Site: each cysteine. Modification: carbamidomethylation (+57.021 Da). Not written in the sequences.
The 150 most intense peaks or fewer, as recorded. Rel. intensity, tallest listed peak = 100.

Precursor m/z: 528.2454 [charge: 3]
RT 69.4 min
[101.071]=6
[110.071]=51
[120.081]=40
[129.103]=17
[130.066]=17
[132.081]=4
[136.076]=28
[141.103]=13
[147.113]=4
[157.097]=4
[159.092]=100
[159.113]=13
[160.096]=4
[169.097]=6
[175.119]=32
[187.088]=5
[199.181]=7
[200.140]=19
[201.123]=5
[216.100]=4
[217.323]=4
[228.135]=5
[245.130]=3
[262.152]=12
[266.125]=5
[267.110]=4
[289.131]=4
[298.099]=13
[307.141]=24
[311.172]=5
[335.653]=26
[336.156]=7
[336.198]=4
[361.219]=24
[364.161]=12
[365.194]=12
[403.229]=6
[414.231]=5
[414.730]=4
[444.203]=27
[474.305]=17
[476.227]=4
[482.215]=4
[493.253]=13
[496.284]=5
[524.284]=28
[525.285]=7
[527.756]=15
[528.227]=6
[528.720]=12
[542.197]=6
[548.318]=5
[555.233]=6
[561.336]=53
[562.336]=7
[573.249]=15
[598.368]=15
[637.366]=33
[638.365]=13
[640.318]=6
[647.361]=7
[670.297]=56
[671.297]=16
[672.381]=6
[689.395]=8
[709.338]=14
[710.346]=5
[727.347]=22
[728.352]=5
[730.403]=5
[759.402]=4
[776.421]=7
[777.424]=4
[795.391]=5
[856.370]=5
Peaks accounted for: 159.092 (W immonium); 670.297 (y5); 110.071 (H immonium); 120.081 (F immonium); 444.203 (y3); 335.653 (y5 2+); 307.141 (y2); 727.347 (b6); 200.140 (a2); 129.103 (y1-H2O); 671.297 (y5 iso1); 573.249 (y4); 709.338 (b6-H2O); 493.253 (b4); 298.099 (int(HC)); 365.194 (b3); 364.161 (int(PEH)); 336.156 (y5 2+ iso1); 101.071 (Q immonium); 640.318 (b5); 555.233 (y4-H2O); 856.370 (y6); 266.125 (int(HQ)); 228.135 (b2); 728.352 (b6 iso1); 710.346 (b6-H2O iso1); 476.227 (b4-NH3); 267.110 (int(EH)); 147.113 (y1); 289.131 (y2-H2O); 160.096 (W immonium iso1)
Likeliest peptide: NIHQFSWPEHCK, very high
Formula: C71H99N21O19S
Calculated mass: 1581.7147 Da
Error: -0.2 ppm
Share of listed intensity explained: 53%
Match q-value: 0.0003
Observed mass: 1581.714 Da

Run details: Proteins were subjected to digestion with trypsin. MS/MS acquired on Q Exactive.